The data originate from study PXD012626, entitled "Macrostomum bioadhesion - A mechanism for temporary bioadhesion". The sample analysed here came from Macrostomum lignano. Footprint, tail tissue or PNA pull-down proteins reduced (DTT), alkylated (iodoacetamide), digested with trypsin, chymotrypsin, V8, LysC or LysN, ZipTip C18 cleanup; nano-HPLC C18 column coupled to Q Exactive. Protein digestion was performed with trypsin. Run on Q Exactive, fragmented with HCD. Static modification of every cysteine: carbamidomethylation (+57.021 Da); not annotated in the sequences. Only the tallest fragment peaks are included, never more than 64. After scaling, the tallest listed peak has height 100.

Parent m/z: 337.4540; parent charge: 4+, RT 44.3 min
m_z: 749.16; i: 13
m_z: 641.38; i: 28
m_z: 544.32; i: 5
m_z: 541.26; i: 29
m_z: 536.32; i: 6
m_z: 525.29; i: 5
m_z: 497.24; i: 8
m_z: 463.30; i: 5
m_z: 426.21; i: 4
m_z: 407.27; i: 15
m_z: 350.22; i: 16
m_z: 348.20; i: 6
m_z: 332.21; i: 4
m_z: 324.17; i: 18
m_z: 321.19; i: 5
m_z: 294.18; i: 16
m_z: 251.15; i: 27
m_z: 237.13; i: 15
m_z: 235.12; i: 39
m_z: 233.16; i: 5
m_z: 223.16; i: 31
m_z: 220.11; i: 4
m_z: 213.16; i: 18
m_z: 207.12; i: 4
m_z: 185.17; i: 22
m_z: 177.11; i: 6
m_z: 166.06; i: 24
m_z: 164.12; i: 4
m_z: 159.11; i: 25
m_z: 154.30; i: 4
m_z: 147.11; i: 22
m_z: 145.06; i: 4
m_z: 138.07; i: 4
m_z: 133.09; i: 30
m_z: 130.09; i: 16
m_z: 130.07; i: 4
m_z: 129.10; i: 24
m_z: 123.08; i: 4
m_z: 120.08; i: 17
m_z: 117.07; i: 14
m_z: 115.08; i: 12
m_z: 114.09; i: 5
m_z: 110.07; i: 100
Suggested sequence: GSVHIVLPHLFK
Posterior probability: 0.99
Theoretical neutral mass: 1345.7870 Da
Share of listed intensity explained: 47%
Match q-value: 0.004
Measured neutral mass: 1345.787 Da
Residues whose order the peaks leave open: G1-S2, V3-L7
Labelled peaks:
147.11,y1
294.18,y2
407.27,y3
544.32,y4
641.38,y5
321.19,y5^2
145.06,b2
129.10,y1-18
130.09,y1-17
117.07,a2
324.17,int. SVH
348.20,int. LPH
350.22,int. VHI
463.30,int. HIVL
110.07,imm H
120.08,imm F